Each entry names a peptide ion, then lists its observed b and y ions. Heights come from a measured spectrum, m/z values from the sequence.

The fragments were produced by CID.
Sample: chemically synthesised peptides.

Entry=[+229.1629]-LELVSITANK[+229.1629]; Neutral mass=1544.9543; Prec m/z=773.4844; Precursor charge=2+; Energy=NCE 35
"mass/charge","I(rel)","assignment"
"343.254","19","b1"
"376.276","20","y1"
"472.297","62","b2"
"490.319","22","y2"
"561.356","32","y3"
"585.381","67","b3"
"662.403","74","y4"
"684.449","95","b4"
"862.520","100","y6"
"884.565","20","b6"
"961.588","45","y7"
"985.613","20","b7"
"1056.650","8","b8"
"1074.672","41","y8"
"1170.693","11","b9"
"1203.715","31","y9"
END

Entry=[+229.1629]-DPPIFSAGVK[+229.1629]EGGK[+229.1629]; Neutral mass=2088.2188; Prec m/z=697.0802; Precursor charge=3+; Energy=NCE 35
"mass/charge","I(rel)","assignment"
"345.197","66","b1"
"376.276","11","y1"
"433.297","3","y2"
"442.250","3","b2"
"488.813","7","y5^2"
"490.319","21","y3"
"538.347","3","y6^2"
"539.303","5","b3"
"566.858","15","y7^2"
"619.361","15","y4"
"645.893","15","y9^2"
"652.387","13","b4"
"719.427","17","y10^2"
"735.940","19","b10^2"
"775.969","9","y11^2"
"799.455","5","b5"
"800.461","20","b11^2"
"824.495","21","y12^2"
"828.972","4","b12^2"
"857.482","5","b13^2"
"873.022","100","y13^2"
"886.487","4","b6"
"957.524","11","b7"
"976.619","7","y5"
"1014.546","3","b8"
"1075.688","1","y6"
"1113.614","3","b9"
"1132.709","5","y7"
"1203.746","2","y8"
"1290.778","3","y9"
"1437.847","1","y10"
"1470.872","1","b10"
END

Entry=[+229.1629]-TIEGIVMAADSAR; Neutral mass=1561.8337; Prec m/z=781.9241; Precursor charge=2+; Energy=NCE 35
"mass/charge","I(rel)","assignment"
"246.156","2","y2"
"331.218","29","b1"
"333.188","80","y3"
"444.302","24","b2"
"448.215","7","y4"
"519.252","8","y5"
"560.277","2","y11^2"
"573.345","60","b3"
"590.289","17","y6"
"616.819","2","y12^2"
"630.366","32","b4"
"721.330","32","y7"
"743.450","65","b5"
"820.398","44","y8"
"842.518","66","b6"
"933.482","12","y9"
"973.559","35","b7"
"990.504","89","y10"
"1044.596","29","b8"
"1115.633","19","b9"
"1119.546","50","y11"
"1230.660","100","b10"
"1232.630","44","y12"
"1317.692","6","b11"
"1388.729","11","b12"
END

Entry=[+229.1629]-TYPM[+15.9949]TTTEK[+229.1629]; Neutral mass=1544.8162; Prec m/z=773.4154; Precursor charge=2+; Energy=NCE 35
"mass/charge","I(rel)","assignment"
"331.218","37","b1"
"376.276","31","y1"
"494.281","100","b2"
"505.318","11","y2"
"526.778","5","y7^2"
"591.334","2","b3"
"606.366","17","y3"
"608.310","9","y8^2"
"707.414","21","y4"
"738.369","9","b4"
"808.461","14","y5"
"839.417","5","b5"
"940.465","6","b6"
"955.497","3","y6"
"1041.512","5","b7"
"1052.550","84","y7"
"1170.555","17","b8"
"1215.613","16","y8"
END

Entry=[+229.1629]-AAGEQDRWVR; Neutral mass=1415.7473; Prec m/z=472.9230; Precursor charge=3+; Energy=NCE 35
"mass/charge","I(rel)","assignment"
"175.119","25","y1"
"230.637","6","y3^2"
"274.187","8","y2"
"301.207","9","b1"
"308.688","90","y4^2"
"366.201","5","y5^2"
"372.244","15","b2"
"429.266","26","b3"
"430.230","79","y6^2"
"460.267","24","y3"
"479.251","22","b7^2"
"523.262","4","y8^2"
"558.308","73","b4"
"572.291","45","b8^2"
"616.368","5","y4"
"621.825","100","b9^2"
"686.367","7","b5"
"801.394","32","b6"
END

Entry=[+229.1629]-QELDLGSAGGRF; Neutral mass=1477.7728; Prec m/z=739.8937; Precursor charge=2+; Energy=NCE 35
"mass/charge","I(rel)","assignment"
"358.229","9","b1"
"436.230","3","y4"
"487.271","17","b2"
"507.267","4","y5"
"561.283","1","y11^2"
"594.299","3","y6"
"600.355","10","b3"
"651.321","9","y7"
"657.354","39","b11^2"
"715.382","100","b4"
"764.405","90","y8"
"828.466","9","b5"
"879.432","8","y9"
"885.488","6","b6"
"972.520","6","b7"
"992.516","12","y10"
"1043.557","5","b8"
"1100.578","4","b9"
"1121.559","10","y11"
"1157.600","3","b10"
END

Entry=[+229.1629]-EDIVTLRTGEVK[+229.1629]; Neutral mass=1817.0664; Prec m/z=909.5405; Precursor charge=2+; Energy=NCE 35
"mass/charge","I(rel)","assignment"
"359.213","7","b1"
"376.276","37","y1"
"459.782","2","y6^2"
"474.240","46","b2"
"475.344","29","y2"
"516.324","3","y7^2"
"566.848","3","y8^2"
"579.340","2","b8^2"
"587.324","15","b3"
"604.387","2","y3"
"607.851","2","b9^2"
"616.382","8","y9^2"
"661.408","11","y4"
"672.924","100","y10^2"
"686.392","14","b4"
"721.906","10","b11^2"
"730.438","34","y11^2"
"762.456","23","y5"
"787.440","14","b5"
"900.524","81","b6"
"918.557","7","y6"
"1031.641","8","y7"
"1056.625","8","b7"
"1132.689","18","y8"
"1157.673","3","b8"
"1214.694","5","b9"
"1231.757","18","y9"
"1343.737","22","b10"
"1344.841","39","y10"
"1442.805","17","b11"
"1459.868","10","y11"
END